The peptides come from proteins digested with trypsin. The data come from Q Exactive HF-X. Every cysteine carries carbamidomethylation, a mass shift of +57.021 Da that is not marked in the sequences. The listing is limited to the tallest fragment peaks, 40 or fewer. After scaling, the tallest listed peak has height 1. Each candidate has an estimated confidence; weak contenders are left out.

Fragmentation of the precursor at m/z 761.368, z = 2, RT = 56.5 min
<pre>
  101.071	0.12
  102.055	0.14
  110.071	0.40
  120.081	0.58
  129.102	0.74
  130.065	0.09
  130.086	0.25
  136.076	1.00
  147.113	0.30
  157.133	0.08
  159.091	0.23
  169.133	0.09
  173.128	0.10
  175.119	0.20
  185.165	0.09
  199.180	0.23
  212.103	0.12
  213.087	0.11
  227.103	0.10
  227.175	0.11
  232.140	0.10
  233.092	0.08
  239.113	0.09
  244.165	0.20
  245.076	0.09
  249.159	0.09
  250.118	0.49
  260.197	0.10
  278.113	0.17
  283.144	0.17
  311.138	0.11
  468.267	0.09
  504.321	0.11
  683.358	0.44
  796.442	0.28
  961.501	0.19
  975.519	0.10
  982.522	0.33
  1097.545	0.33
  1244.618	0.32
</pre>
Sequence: NYFDWISQHVGR
Match confidence: 99%
Molecular formula: C70H96N20O19
Calculated monoisotopic mass: 1520.7161 Da
Bond coverage: 8 of 11
Observed mass: 1520.721 Da
Order not shown by the fragments: N1-Y2, S7-Q8, H9-V10
Marked peaks: 175.119 [y1]; 232.140 [y2]; 468.267 [y4]; 683.358 [y6]; 796.442 [y7]; 982.522 [y8]; 1097.545 [y9]; 1244.618 [y10]; 278.113 [b2]; 250.118 [a2]; 283.144 [internal-YF-CO]; 311.138 [internal-YF]; 101.071 [imm(Q)]; 110.071 [imm(H)]; 120.081 [imm(F)]; 136.076 [imm(Y)]; 159.091 [imm(W)]